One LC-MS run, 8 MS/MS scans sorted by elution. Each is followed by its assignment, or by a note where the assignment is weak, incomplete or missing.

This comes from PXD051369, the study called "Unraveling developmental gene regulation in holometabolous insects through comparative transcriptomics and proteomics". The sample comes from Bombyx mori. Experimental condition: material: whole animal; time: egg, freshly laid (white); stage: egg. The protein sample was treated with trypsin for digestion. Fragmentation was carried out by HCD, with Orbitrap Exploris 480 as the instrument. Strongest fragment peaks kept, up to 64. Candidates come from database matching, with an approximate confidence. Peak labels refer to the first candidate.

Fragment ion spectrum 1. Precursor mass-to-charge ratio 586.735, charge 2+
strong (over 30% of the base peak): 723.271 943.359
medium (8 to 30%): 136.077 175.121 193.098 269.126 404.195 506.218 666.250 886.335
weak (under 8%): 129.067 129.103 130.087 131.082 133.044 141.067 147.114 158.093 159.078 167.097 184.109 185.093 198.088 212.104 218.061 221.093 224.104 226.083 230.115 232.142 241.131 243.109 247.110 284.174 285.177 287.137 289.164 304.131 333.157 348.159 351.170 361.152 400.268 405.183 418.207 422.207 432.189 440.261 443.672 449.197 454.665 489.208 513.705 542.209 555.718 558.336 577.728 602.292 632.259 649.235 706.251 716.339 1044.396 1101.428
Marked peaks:
175.12	y1
232.14	y2
289.16	y3
449.20	y4
506.22	y5
666.25	y6
723.27	y7
886.34	y8
443.67	y8^2
943.36	y9
1101.43	y11
129.07	b2
230.12	b3
287.14	b4
158.09	y1-NH3
706.25	y7-NH3
513.71	y10-H2O^2
542.21	y11-H2O^2
212.10	b3-H2O
269.13	b4-H2O
432.19	b5-H2O
489.21	b6-H2O
577.73	prec-H2O^2
131.08	internal-GT-CO
141.07	internal-GT-H2O
159.08	internal-GT
193.10	internal-GY-CO
218.06	internal-GC(+57.02)
221.09	internal-GY
133.04	immonium C(cam)
136.08	immonium Y
Proposed peptides: {"AGTGYGC(+57.02)GC(+57.02)GGR": "very strong, 99%"}
Mods: carbamidomethylation on C7 and carbamidomethylation on C9

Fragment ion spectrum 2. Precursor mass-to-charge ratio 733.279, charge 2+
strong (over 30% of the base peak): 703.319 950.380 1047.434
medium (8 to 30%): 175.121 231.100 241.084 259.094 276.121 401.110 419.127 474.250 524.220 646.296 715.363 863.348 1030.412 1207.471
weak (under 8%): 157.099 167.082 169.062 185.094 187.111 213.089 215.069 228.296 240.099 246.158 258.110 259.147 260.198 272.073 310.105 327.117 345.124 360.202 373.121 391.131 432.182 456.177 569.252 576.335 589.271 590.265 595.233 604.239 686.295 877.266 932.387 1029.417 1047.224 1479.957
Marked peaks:
175.12	y1
246.16	y2
360.20	y3
474.25	y4
589.27	y5
646.30	y6
703.32	y7
863.35	y8
432.18	y8^2
950.38	y9
1047.43	y10
524.22	y10^2
1207.47	y11
604.24	y11^2
259.09	b2
419.13	b3
686.30	y7-NH3
932.39	y9-H2O
1029.42	y10-H2O
1030.41	y10-NH3
595.23	y11-H2O^2
241.08	b2-H2O
401.11	b3-H2O
231.10	a2
391.13	a3
157.10	internal-PS-CO
167.08	internal-PS-H2O
185.09	internal-PS
327.12	internal-C(+57.02)PS-H2O
345.12	internal-C(+57.02)PS
373.12	internal-DC(+57.02)P
Proposed peptides: {"(+42.01)-TDC(+57.02)PSC(+57.02)GGDNNAR": "moderate, 80%"}

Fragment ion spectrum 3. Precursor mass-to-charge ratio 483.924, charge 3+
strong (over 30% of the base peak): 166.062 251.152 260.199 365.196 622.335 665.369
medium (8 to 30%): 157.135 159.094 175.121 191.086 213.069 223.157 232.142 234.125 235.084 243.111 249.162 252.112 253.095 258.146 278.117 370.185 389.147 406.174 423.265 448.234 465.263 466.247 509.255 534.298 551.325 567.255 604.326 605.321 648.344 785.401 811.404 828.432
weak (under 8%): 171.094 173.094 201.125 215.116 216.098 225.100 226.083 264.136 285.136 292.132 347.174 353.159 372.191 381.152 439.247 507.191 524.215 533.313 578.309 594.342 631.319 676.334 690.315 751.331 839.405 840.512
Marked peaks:
260.20	y2
423.27	y3
551.33	y4
665.37	y5
828.43	y6
251.15	b2
365.20	b3
466.25	b4
622.34	b5
785.40	b6
533.31	y4-H2O
534.30	y4-NH3
648.34	y5-NH3
811.40	y6-NH3
448.23	b4-H2O
604.33	b5-H2O
223.16	a2
594.34	a5
215.12	internal-NQ-CO
216.10	internal-NT
243.11	internal-NQ
252.11	internal-HN
258.15	internal-TK(+27.99)
264.14	internal-QY-CO
278.12	internal-YN
292.13	internal-QY
353.16	internal-HNT
372.19	internal-NTK(+27.99)
406.17	internal-YNQ
Proposed peptides: {"IHNTK(+27.99)YNQYLK": "strong, 90%"}
Mods: formylation on K5

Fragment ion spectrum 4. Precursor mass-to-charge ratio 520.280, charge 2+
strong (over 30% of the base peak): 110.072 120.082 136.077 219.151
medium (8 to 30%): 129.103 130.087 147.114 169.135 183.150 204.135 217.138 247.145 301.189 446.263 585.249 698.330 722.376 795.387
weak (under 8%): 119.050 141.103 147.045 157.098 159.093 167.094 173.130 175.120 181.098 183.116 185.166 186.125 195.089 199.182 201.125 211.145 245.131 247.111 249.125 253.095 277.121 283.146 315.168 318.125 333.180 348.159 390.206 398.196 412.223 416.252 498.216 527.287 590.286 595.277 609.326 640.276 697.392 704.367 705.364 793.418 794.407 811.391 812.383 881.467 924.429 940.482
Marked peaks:
147.11	y1
204.14	y2
333.18	y3
446.26	y4
609.33	y5
722.38	y6
793.42	y7
940.48	y8
247.15	b2
129.10	y1-H2O
130.09	y1-NH3
186.13	y2-H2O
315.17	y3-H2O
704.37	y6-H2O
219.15	a2
249.13	internal-P(+15.99)Y-CO
277.12	internal-P(+15.99)Y
348.16	internal-AP(+15.99)Y
390.21	internal-P(+15.99)YL
120.08	immonium F
136.08	immonium Y
Proposed peptides: {"VFAP(+15.99)YLEGK": "strong, 90%"}
Mods: oxidation on P4

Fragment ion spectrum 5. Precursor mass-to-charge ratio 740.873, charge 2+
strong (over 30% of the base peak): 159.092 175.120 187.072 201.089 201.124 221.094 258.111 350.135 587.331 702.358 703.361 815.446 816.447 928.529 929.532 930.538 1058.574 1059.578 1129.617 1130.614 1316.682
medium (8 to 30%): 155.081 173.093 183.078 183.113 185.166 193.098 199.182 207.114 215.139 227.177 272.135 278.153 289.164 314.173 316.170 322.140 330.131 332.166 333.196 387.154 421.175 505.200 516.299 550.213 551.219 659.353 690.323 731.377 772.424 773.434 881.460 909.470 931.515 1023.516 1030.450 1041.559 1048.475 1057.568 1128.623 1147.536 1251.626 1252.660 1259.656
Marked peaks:
175.12	y1
289.16	y2
587.33	y5
702.36	y6
815.45	y7
928.53	y8
1057.57	y9
221.09	b2
350.14	b3
421.18	b4
550.21	b5
272.14	y2-NH3
193.10	a2
322.14	a3
258.11	internal-GEA
314.17	internal-AEL
330.13	internal-EAE
387.15	internal-GEAE
551.22	b5 iso1
703.36	y6 iso1
816.45	y7 iso1
929.53	y8 iso1
930.54	y8 iso2
1058.57	y9 iso1
1059.58	y9 iso2
Proposed peptides: {"YGEAELLDANINR via the M+3 peak": "very strong, 99%"}
Mods: none

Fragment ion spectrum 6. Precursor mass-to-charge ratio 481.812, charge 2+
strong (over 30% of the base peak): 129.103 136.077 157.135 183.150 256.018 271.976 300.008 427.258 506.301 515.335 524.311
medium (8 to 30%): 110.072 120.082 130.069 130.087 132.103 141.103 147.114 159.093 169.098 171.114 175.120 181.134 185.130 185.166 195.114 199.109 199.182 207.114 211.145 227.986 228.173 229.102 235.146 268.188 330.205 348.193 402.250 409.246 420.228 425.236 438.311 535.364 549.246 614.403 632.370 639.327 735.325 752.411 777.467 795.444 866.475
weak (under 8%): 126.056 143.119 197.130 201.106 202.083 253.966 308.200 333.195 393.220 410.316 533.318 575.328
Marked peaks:
132.10	y1
330.21	y3
427.26	y4
524.31	y5
228.17	b2
438.31	b4
535.36	b5
268.19	b5^2
409.25	y4-H2O
506.30	y5-H2O
211.15	b2-NH3
308.20	b3-NH3
614.40	b6-H2O
410.32	a4
Proposed peptides: {"KVPIPPPTL via the M+1 peak": "very strong, 99%"}
Mods: none
Source protein: Cuticle protein (101737341, A0A8R2APN8)

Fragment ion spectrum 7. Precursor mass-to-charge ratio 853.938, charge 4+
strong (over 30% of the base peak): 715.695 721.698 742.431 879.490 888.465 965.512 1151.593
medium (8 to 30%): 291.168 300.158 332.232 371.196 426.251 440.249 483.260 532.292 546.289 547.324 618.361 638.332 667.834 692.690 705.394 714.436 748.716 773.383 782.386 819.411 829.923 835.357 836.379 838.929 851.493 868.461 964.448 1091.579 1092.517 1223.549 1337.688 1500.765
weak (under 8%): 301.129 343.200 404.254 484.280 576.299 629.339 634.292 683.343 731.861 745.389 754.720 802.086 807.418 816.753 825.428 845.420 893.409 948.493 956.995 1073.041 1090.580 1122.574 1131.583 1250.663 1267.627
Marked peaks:
332.23	y2
547.32	y4
618.36	y5
705.39	y6
868.46	y7
965.51	y8
483.26	y8^2
1151.59	y9
576.30	y9^2
1250.66	y10
1337.69	y11
1500.77	y12
819.41	y13^2
1267.63	y21^2
845.42	y21^3
532.29	b4
742.43	b6
879.49	b7
440.25	b7^2
1091.58	b9
546.29	b9^2
667.83	b11^2
731.86	b12^2
782.39	b13^2
838.93	b14^2
888.47	b15^2
957.00	b16^2
638.33	b16^3
692.69	b17^3
721.70	b18^3
1131.58	b19^2
754.72	b19^3
816.75	b20^3
948.49	y8-NH3
773.38	b13-H2O^2
829.92	b14-H2O^2
1073.04	b18-H2O^2
1122.57	b19-H2O^2
714.44	a6
851.49	a7
301.13	internal-HY
343.20	internal-QTL
634.29	internal-PYSASQ
Proposed peptides: {"FRVEPLHPDQDQTLVHYSVWPYSASQK(+57.02)K": "moderate, 70%", "FRVEPLHPDQDQTLVHYSVWPYSASQKK(+57.02)": "very weak, 5%"}

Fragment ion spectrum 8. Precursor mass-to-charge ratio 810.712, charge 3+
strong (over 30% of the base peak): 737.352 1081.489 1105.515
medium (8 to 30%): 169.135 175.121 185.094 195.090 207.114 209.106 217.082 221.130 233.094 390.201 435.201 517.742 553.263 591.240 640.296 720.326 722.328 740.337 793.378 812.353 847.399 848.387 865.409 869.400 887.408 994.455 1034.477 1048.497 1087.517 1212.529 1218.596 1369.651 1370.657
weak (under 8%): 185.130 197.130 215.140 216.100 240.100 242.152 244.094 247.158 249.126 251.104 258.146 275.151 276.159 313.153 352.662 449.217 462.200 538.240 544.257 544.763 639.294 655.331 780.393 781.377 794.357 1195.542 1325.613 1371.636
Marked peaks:
276.16	y2
390.20	y3
553.26	y4
640.30	y5
737.35	y6
865.41	y7
994.46	y8
1081.49	y9
1212.53	y10
1325.61	y11
195.09	b2
538.24	b6
639.29	b7
740.34	b8
887.41	b9
1034.48	b10
517.74	b10^2
1105.52	b11
1218.60	b12
847.40	b16^2
258.15	y2-H2O
720.33	y6-NH3
848.39	y7-NH3
722.33	b8-H2O
869.40	b9-H2O
435.20	b9-H2O^2
544.26	b11-H2O^2
185.09	internal-PS
185.13	internal-AL
216.10	internal-SQ
217.08	internal-SE
221.13	internal-TF-CO
233.09	internal-SY-H2O
244.09	internal-NE
249.13	internal-TF
251.10	internal-SY
313.15	internal-QPS
462.20	internal-PSYN
544.76	b11-H2O^2 iso1
Proposed peptides: {"GHSQGATTFFALMSEQPSYNEK": "very strong, 99%"}
Mods: none
Source protein: Egg-specific protein (693022, Q17219)